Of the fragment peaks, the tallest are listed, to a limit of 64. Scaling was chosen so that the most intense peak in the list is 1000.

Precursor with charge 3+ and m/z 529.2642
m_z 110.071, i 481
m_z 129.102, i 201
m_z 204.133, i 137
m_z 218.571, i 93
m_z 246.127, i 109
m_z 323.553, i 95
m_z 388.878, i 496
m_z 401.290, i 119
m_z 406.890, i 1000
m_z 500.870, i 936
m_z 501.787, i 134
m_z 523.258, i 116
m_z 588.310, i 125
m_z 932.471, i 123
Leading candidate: HC[Carbamidomethyl]IDKSQERVEGK
Chance of being right: 90%
Chemical formula: C64H108N22O23S
Share of listed intensity explained: 28%
Bonds covered: 3 of 12
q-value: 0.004
Source protein: Argininosuccinate synthase (Ass1, P09034)
Location: 336-348
Species: Rattus norvegicus
Neutral mass: 1584.771 Da
Residues the ladder does not order: H1-I3, D4-K5, S6-E11, G12-K13
Peak annotations: 110.071 immonium H | 129.102 y(1)-H2O | 204.133 y(2) | 588.310 y(10)++ | 932.471 y(8) | 523.258 parent-H2O+++

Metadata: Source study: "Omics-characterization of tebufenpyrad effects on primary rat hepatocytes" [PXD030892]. Sample source (organism): Rattus norvegicus. Sample details: treatment: vehicle (DMSO); dose: 0 µM (1% DMSO); time: 24 h. Proteins were cut into peptides with trypsin. Which instrument? Q Exactive.